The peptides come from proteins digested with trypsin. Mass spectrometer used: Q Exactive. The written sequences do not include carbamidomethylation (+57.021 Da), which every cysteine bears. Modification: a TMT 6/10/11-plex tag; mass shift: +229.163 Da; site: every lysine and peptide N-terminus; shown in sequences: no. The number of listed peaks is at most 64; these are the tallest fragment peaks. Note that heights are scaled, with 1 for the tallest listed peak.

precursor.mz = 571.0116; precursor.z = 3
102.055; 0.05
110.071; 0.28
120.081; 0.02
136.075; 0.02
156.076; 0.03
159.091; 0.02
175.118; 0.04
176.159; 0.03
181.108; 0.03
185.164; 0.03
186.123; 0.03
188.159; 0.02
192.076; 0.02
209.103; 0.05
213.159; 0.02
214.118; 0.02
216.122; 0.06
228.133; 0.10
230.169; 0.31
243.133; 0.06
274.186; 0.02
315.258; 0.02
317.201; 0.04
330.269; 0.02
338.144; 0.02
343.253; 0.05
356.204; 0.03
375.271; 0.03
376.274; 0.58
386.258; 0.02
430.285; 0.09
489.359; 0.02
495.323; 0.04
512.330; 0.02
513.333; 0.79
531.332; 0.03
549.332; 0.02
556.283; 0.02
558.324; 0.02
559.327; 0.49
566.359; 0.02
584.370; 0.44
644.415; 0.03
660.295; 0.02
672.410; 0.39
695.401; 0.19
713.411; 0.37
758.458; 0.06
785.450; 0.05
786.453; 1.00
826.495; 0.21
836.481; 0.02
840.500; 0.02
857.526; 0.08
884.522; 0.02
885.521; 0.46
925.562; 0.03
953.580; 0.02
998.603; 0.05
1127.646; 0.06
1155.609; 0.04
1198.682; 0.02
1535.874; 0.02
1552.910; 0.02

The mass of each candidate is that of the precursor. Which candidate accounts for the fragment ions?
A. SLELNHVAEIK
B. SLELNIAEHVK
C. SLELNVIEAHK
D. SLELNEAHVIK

C, which is SLELNVIEAHK. The matched b and y ions number 8 for A, 7 for B, 15 for C and 8 for D.

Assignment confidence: 0.99
Assigned peaks: E immonium 102.055, H immonium 110.071, internal AH-CO 181.108, internal VI-CO 185.164, internal NV-CO 186.123, internal AH 209.103, internal VI 213.159, internal NV 214.118, internal LN 228.133, whole tag 230.169, internal LE 243.133, b1 317.201, internal EAH 338.144, y1 376.274, b2 430.285, y2-H2O 495.323, y2 513.333, a3 531.332, b3 559.327, y3-H2O 566.359, y3 584.370, a4 644.415, b4 672.410, y4-H2O 695.401, y4 713.411, a5 758.458, b5 786.453, y5 826.495, a6 857.526, b6 885.521, y6 925.562, b7 998.603, b8 1127.646, b9 1198.682